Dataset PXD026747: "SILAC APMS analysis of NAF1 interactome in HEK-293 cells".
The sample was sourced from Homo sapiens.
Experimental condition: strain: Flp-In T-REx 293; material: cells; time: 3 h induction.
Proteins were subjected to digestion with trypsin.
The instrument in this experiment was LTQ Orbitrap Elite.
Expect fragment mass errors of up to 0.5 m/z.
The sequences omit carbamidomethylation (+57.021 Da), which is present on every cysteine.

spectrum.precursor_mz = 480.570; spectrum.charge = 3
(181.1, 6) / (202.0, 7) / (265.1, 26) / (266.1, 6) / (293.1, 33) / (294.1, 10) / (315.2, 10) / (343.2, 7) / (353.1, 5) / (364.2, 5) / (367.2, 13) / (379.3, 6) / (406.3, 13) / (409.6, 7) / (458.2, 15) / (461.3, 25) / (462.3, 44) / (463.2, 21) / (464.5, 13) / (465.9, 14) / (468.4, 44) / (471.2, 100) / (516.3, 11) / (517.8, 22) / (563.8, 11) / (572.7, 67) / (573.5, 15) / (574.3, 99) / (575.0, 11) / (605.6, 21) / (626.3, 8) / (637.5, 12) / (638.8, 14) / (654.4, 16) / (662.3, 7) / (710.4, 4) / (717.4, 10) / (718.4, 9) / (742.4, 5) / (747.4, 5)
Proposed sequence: YELISETGGSHDK[+4.0251]
Probability correct: 99%
PTMs: a SILAC label on K13
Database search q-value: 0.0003
Observed mass: 1438.688 Da
Order not fixed by the main ion series: S5-E6, T7-K13
Labelled peaks:
- y11++, 574.3
- b2+, 293.1
- a2+, 265.1
- y9++, 461.3
- y10++, 517.8
- y12++, 638.8
- b3+, 406.3
- b6-H2O+, 717.4
- y7++, 353.1